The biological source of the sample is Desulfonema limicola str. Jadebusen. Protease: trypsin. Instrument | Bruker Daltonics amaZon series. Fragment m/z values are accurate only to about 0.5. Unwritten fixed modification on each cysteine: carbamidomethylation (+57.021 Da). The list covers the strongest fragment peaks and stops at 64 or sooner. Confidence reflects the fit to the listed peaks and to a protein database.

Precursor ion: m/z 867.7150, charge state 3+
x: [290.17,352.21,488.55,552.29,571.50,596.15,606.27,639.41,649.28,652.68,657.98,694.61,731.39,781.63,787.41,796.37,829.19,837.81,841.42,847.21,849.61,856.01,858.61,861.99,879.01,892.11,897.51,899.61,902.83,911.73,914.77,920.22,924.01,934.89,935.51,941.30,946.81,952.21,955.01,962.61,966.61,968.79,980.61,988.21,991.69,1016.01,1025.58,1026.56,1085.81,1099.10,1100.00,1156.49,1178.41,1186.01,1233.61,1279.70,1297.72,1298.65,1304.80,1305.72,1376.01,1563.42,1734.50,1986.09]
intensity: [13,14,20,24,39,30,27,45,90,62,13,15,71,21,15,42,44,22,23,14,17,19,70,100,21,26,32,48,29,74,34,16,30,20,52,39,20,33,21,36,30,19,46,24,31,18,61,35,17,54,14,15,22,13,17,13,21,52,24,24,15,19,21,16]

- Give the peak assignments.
  y2	290.17
y4	552.29
b11^2	571.50
y11^2	649.28
b12^2	652.68
b15^2 or y13-18^2	787.41
y13^2	796.37
b16^2	837.81
y15^2	897.51
b17-18^2 or b17-17^2	902.83
b17^2	911.73
b18^2	968.79
b19^2	1025.58
b20^2	1099.10
b21^2	1156.49
y11	1297.72
b12	1304.80
b12 M+1	1305.72

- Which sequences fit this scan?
  SHGAIVENAMMYPDGTFDLFDDR, 99%

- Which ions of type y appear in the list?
  y2, y4, y11, y13 and y15.